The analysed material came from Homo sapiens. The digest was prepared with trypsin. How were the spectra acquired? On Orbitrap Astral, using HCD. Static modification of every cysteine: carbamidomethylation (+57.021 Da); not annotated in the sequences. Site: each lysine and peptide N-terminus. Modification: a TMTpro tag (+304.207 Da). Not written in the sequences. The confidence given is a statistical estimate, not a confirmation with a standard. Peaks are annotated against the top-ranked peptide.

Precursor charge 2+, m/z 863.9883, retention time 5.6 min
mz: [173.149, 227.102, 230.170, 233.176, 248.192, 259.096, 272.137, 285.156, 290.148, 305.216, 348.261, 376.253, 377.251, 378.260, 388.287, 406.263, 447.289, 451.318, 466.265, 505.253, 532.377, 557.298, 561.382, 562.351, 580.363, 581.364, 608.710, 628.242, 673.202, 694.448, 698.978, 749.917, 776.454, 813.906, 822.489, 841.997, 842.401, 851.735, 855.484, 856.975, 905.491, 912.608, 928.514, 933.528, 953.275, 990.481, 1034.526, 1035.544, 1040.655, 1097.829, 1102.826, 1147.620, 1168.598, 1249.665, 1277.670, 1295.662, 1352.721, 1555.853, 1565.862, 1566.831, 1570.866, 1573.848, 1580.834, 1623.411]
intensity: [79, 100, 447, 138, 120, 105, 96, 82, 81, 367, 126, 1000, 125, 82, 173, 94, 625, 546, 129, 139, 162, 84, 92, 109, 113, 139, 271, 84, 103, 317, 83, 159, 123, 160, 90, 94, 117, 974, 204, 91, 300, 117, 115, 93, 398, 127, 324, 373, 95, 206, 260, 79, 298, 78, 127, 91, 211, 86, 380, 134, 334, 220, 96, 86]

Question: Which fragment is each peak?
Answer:
- 451.318: y1
- 580.363: y2
- 822.489: y4
- 376.253: b1
- 447.289: b2
- 776.454: b5
- 905.491: b6
- 1034.526: b7
- 1147.620: b8
- 562.351: y2-H2O
- 933.528: y5-H2O
- 348.261: a1
- 532.377: a3
- 855.484: parent-NH3++
- 305.216: tag ion

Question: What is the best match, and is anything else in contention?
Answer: AALSEEELEK, 99%

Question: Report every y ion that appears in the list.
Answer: y1, y2 and y4.

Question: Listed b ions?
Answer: b1, b2, b5, b6, b7 and b8.

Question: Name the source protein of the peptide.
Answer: Eukaryotic translation initiation factor 4 gamma 1 (EIF4G1, Q04637), residues 1235 to 1244.

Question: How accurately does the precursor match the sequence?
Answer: Since the calculated m/z is 863.9896, the error works out to -1.5 ppm.